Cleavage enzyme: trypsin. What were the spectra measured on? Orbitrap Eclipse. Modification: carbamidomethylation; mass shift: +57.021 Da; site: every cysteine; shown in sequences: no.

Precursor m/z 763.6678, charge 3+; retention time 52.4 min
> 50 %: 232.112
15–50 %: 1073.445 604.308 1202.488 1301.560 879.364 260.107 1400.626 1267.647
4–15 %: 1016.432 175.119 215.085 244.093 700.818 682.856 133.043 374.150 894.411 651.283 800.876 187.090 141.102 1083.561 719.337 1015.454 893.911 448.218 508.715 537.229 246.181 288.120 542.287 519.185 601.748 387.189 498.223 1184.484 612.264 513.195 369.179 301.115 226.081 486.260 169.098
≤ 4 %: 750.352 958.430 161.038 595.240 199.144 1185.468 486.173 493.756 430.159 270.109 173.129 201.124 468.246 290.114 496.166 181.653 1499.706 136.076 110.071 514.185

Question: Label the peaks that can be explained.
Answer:
  175.119 y_1
  448.218 y_4
  604.308 y_6
  719.337 y_7
  879.364 y_8
  1016.432 y_9
  508.715 y_9^2+
  1073.445 y_10
  537.229 y_10^2+
  1202.488 y_11
  601.748 y_11^2+
  1301.560 y_12
  651.283 y_12^2+
  1400.626 y_13
  700.818 y_13^2+
  1499.706 y_14
  750.352 y_14^2+
  800.876 y_15^2+
  893.911 y_17^2+
  958.430 y_18^2+
  1015.454 y_19^2+
  260.107 b_2
  374.150 b_3
  1184.484 y_11-18
  1185.468 y_11-17
  486.173 b_4-17
  133.043 a_1
  232.112 a_2
  173.129 int TV-28
  199.144 int VV
  201.124 int TV
  226.081 int NE-18
  244.093 int NE
  270.109 int GET-18
  288.120 int GET
  301.115 int NEG
  387.189 int GETV
  430.159 int NEGE
  110.071 Imm-H
  894.411 y_17^2+ 13C

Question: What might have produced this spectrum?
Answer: CVNEGETVVVEGHCDGVSADR
Probability correct: 0.99
Alternative assignments: none in contention

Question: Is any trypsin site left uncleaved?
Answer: No missed sites.

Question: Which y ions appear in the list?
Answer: y1, y4, y6, y7, y8, y9, y10, y11, y12, y13, y14, y15, y17, y18 and y19.

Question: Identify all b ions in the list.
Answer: b2 and b3.

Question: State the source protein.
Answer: SnoaL-like domain-containing protein (Rv0141c, P96818), residues 72 to 92.